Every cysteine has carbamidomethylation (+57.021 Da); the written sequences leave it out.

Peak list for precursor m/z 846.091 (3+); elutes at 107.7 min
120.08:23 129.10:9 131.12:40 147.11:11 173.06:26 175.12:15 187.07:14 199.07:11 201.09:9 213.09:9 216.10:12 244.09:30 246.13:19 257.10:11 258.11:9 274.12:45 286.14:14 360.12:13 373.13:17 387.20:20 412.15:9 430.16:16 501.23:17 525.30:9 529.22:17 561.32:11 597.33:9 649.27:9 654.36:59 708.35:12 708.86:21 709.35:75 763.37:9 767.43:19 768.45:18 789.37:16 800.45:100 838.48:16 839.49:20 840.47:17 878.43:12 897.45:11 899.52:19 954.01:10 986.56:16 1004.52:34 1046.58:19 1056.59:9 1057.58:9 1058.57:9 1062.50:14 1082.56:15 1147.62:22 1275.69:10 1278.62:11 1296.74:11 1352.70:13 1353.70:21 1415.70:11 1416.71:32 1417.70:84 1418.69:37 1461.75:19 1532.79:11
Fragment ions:
- 120.08: F immonium
- 129.10: y1-H2O+
- 147.11: y1+
- 173.06: b2+
- 216.10: a3+
- 244.09: b3+
- 258.11: internal GAE
- 286.14: internal EGV
- 373.13: b4+
- 412.15: b5-H2O+
- 430.16: b5+
- 501.23: a6+
- 525.30: internal PAEKV
- 529.22: b6+
- 800.45: y7+
- 897.45: y16++
- 899.52: y8+
- 954.01: y17++
- 1004.52: y18++
- 1046.58: y9+
- 1082.56: y20++
- 1147.62: y10+
- 1275.69: y11+
- 1461.75: y13+
- 1532.79: y14+
Proposed peptides:
1. N[Deamidated]GAEGVTLNFAGEQTFVPAEKVEK (0.98)
PTMs: deamidation on N1 | Chemical formula: C112H174N28O39 | Calculated monoisotopic mass: 2535.2493 Da | Intensity explained: 38%

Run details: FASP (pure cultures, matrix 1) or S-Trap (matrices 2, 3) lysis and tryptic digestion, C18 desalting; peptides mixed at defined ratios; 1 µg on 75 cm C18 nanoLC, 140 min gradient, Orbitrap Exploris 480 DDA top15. Protease used: trypsin. Precursors were fragmented using HCD; instrument: Orbitrap Exploris 480.